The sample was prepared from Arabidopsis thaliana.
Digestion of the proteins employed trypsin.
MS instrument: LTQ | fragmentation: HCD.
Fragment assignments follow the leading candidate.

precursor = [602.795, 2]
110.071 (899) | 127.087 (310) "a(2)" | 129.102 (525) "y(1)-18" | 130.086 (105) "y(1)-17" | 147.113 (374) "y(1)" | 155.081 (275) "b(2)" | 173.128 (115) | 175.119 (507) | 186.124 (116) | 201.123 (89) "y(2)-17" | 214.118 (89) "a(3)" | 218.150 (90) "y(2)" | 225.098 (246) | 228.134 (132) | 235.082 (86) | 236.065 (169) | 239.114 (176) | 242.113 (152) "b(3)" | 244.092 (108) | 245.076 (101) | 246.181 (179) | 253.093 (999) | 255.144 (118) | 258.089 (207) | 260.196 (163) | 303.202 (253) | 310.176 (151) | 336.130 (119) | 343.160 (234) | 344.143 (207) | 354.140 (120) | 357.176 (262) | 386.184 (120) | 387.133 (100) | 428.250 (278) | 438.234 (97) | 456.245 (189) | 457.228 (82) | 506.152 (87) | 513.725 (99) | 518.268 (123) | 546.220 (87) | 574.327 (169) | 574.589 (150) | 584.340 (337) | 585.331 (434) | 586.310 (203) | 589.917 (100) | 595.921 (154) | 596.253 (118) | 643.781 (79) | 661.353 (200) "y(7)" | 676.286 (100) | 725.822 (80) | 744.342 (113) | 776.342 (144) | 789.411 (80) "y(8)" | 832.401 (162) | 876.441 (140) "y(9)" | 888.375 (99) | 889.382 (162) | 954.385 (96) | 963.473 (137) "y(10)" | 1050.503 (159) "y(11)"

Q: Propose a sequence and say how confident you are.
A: GPSSSQSPTASAK - firm

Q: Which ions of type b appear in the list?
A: b2 and b3.